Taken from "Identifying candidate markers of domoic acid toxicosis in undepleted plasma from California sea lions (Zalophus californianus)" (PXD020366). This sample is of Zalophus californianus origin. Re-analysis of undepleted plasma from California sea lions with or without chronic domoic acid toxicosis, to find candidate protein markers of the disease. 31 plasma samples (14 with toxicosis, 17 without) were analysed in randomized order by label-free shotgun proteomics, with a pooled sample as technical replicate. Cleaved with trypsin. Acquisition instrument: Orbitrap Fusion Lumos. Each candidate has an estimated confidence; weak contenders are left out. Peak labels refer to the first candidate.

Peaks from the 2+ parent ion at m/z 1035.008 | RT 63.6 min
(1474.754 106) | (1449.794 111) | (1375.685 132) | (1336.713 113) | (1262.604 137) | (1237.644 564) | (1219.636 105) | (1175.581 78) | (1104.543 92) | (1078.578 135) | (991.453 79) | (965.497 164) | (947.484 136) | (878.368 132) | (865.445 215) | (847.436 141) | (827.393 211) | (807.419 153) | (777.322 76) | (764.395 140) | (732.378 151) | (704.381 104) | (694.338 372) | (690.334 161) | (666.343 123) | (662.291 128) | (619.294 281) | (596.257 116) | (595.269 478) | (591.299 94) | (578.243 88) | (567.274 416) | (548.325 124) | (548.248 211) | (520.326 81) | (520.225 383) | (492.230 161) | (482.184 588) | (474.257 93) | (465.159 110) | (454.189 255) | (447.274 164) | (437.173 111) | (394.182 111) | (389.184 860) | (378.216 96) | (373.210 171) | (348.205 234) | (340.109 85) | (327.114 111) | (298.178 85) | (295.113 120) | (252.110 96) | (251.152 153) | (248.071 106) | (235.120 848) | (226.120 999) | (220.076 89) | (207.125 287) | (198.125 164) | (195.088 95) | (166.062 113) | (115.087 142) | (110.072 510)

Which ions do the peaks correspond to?
548.248 y5, 662.291 y6 +N, 777.322 y7 +D, 878.368 y8 +T, 991.453 y9 +L, 1104.543 y10 +L, 1175.581 y11 +A, 1262.604 y12 +S, 1375.685 y13 +L, 1474.754 y14 +V, 248.071 b2 +C(+57.02)S, 482.184 b4 +PH, 595.269 b5 +L, 694.338 b6 +V, 807.419 b7 +L, 965.497 b9 +SA, 1078.578 b10 +L, 704.381 b13 2+ +LTD, 327.114 b3-H2O, 947.484 b9-H2O, 220.076 a2, 454.189 a4, 567.274 a5, 666.343 a6, 348.205 internal PHL, 447.274 internal PHLV, 110.072 Imm-H

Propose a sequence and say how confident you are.
C(+57.02)SPHLVLSALLTDNHGATY [almost certain]

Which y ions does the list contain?
y5, y6, y7, y8, y9, y10, y11, y12, y13 and y14.

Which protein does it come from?
Hemopexin (HPX, A0A6J2C3G1), residues 258 to 276.

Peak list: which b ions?
b2, b4, b5, b6, b7, b9, b10 and b13.